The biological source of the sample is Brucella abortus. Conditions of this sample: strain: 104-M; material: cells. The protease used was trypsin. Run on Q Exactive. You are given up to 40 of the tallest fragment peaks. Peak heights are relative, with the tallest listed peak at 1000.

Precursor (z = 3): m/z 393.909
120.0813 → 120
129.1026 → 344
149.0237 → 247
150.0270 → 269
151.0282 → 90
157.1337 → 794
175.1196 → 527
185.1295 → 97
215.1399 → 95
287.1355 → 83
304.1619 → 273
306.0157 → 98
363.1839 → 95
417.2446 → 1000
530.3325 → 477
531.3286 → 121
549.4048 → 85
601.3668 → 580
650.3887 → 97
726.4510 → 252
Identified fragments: y1 +R = 175.1196; y2 +E = 304.1619; y3 +L = 417.2446; y4 +I = 530.3325; y6 +PV = 726.4510; b6 = 650.3887; y2-17 = 287.1355
ID: DPLKPVILER - confident, 99%
Modifications: none
Elemental formula: C54H94N14O15
Calculated mass: 1178.7023 Da
Bonds covered: 5 of 9
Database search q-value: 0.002
From protein: Elongation factor G (fusA, Q57CQ5)
Taxon: Brucella abortus
Neutral mass: 1178.705 Da
Cleavage: one end was not made by the enzyme